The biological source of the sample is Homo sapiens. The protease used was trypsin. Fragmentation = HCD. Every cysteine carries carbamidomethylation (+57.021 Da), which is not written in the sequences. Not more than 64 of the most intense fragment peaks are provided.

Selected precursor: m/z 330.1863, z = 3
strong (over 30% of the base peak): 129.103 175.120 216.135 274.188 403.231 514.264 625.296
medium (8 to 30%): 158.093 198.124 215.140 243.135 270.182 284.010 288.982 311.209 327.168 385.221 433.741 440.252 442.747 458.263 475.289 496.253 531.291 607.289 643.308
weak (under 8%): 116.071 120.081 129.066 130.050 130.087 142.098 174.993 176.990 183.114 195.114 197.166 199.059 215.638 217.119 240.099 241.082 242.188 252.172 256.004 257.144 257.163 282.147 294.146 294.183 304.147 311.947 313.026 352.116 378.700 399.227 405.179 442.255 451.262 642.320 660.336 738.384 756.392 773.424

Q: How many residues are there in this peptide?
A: The peptide is 8 residues long.

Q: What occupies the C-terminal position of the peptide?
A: Arginine, written R.

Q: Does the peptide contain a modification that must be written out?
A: None.

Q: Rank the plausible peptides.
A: SKLEQEVR
Certainty: very strong, 99%
Not ruled out: nothing close

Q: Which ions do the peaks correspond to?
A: {"274.188": "y2", "175.120": "y1", "403.231": "y3", "514.264": "y4-NH3", "216.135": "b2", "311.209": "b3-H2O", "385.221": "y3-H2O", "531.291": "y4", "442.747": "y7-NH3²⁺", "215.140": "internal LE-CO", "440.252": "b4-H2O", "643.308": "y5-NH3", "243.135": "internal LE", "458.263": "b4", "158.093": "y1-NH3", "198.124": "b2-H2O", "642.320": "y5-H2O", "257.144": "y4-H2O²⁺", "451.262": "y7²⁺", "257.163": "y2-NH3", "660.336": "y5", "756.392": "y6-NH3", "773.424": "y6", "442.255": "y7-H2O²⁺", "242.188": "internal KL", "378.700": "y6-NH3²⁺"}

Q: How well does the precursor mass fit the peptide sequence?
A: Referenced to the computed m/z of 330.1856, the error is +2.2 ppm.

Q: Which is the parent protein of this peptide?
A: Intraflagellar transport protein 81 homolog (IFT81, Q8WYA0), residues 544 to 551.

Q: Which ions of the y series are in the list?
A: y1, y2, y3, y4, y5, y6 and y7.